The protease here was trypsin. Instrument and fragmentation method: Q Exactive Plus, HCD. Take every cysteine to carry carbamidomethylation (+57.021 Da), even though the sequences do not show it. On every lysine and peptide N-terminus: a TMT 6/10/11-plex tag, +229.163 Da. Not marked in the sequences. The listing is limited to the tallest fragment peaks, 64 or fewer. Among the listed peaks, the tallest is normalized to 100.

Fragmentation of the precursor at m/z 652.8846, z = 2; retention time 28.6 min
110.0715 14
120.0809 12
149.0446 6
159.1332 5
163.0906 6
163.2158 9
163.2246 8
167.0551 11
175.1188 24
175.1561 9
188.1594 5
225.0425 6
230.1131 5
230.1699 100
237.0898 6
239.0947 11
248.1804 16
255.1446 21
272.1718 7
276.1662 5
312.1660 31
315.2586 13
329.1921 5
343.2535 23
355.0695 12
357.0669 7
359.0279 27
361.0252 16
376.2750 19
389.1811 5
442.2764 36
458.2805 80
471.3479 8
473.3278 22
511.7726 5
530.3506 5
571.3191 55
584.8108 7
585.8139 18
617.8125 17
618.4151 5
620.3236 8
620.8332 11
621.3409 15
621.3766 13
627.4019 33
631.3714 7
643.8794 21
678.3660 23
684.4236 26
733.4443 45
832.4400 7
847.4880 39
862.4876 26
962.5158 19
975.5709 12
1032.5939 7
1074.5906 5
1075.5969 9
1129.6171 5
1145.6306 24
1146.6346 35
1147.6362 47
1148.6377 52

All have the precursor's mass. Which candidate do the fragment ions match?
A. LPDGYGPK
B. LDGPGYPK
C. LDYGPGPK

Option: C; peptide: LDYGPGPK.

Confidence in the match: confident, 99%
Fragment assignments: 230.1699 intact tag, 315.2586 a1+, 343.2535 b1+, 376.2750 y1+, 458.2805 b2+, 473.3278 y2+, 530.3506 y3+, 621.3409 b3+, 627.4019 y4+, 643.8794 parent-H2O++, 678.3660 b4+, 684.4236 y5+, 832.4400 b6+, 847.4880 y6+, 962.5158 y7+